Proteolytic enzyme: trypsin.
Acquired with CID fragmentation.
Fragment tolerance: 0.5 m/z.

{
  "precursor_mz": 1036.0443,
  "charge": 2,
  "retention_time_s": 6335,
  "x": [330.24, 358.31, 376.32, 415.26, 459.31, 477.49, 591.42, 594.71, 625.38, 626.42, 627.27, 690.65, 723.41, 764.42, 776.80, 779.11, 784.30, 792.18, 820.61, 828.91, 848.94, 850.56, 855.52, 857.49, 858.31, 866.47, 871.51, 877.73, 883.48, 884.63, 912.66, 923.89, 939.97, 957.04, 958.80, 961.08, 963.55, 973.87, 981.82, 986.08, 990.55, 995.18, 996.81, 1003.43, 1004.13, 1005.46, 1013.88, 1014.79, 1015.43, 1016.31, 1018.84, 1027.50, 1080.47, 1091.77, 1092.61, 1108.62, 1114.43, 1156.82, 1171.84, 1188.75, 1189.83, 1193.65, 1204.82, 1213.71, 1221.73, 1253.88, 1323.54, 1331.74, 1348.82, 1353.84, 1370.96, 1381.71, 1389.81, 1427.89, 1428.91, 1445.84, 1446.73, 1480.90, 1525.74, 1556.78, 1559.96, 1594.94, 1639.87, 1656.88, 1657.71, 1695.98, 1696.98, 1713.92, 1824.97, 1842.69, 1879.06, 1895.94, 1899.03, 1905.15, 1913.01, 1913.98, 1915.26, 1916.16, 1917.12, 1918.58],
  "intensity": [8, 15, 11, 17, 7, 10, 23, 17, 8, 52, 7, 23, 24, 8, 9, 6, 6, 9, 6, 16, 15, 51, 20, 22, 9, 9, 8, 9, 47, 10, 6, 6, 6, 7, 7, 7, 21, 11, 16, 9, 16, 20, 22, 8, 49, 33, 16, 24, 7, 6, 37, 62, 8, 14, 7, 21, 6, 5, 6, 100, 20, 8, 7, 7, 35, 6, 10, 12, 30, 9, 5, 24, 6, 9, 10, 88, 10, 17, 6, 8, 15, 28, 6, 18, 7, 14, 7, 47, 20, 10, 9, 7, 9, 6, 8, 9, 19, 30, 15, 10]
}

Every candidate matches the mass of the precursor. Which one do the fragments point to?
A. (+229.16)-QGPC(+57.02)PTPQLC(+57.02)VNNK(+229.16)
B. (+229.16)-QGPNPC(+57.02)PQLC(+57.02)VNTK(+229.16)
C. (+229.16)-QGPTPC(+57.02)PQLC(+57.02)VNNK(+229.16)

Answer: B ((+229.16)-QGPNPC(+57.02)PQLC(+57.02)VNTK(+229.16)). Number of matched b and y ions: 9 for A, 27 for B and 9 for C.

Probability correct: 99%
Interpreted peaks: 330.24 is a1 | 358.31 is b1 | 376.32 is y1 | 415.26 is b2 | 459.31 is y2-H2O | 477.49 is y2 | 591.42 is y3 | 626.42 is b4 | 627.27 is b4 iso1 | 690.65 is y4 | 723.41 is b5 or y10++ | 828.91 is y12++ | 850.56 is y5 | 855.52 is a6 | 857.49 is y13++ | 866.47 is b6-NH3 | 883.48 is b6 | 884.63 is b6 iso1 | 963.55 is y6 or b7-NH3 | 1027.50 is precursor-H2O++ | 1091.77 is y7 | 1092.61 is y7 iso1 | 1108.62 is b8 | 1171.84 is y8-NH3 | 1188.75 is y8 | 1189.83 is y8 iso1 | 1193.65 is a9 | 1221.73 is b9 | 1331.74 is y9-NH3 | 1348.82 is y9 | 1381.71 is b10 | 1427.89 is y10-H2O | 1445.84 is y10 | 1446.73 is y10 iso1 | 1480.90 is b11 | 1559.96 is y11 | 1594.94 is b12 | 1639.87 is y12-NH3 | 1656.88 is y12 | 1657.71 is y12 iso1 | 1695.98 is b13 | 1713.92 is y13